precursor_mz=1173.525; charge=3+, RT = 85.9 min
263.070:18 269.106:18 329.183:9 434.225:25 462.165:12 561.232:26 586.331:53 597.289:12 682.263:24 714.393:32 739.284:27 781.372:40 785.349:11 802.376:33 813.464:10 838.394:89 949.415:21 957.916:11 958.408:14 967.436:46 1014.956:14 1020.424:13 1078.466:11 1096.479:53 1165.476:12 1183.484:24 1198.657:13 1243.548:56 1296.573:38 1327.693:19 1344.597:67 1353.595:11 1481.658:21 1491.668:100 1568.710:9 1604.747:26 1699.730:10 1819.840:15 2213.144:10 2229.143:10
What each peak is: 269.106 [b2], 329.183 [y3-H2O], 434.225 [y4], 597.289 [y5], 682.263 [b5], 739.284 [b6], 781.372 [y7], 838.394 [y8], 957.916 [b17++], 967.436 [y9], 1020.424 [b9], 1078.466 [y10-H2O], 1096.479 [y10], 1165.476 [b10-H2O], 1183.484 [b10], 1243.548 [y11], 1296.573 [b11], 1344.597 [y12], 1353.595 [b12], 1481.658 [b13], 1491.668 [y13], 1604.747 [y14], 1699.730 [b15], 1819.840 [y16]
Possible sequences: {"MHSYYGPPSYLGQSMSQIFTFEEGPSYSEAK": "99%"}
Elemental formula: C159H224N36O51S2
Theoretical neutral mass: 3517.5483 Da
Matched intensity: 71%
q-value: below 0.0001
Source protein: Doublesex- and mab-3-related transcription factor 1 (Dmrt1, Q9QZ59)
Location: 288-318
Observed mass: 3517.553 Da
Order not fixed by the main ion series: M1-H2, S3-Y5, P7-S9, S14-M15, S16-Q17, P25-S26, S28-K31

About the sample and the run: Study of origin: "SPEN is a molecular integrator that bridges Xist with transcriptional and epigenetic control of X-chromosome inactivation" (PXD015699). The sample comes from Mus musculus. Sample details: material: nuclear extract; extract: GFP-trap immunoprecipitate. Peptides were produced with trypsin as the protease. Peptides were fragmented with HCD and the spectra were recorded on Q Exactive HF-X.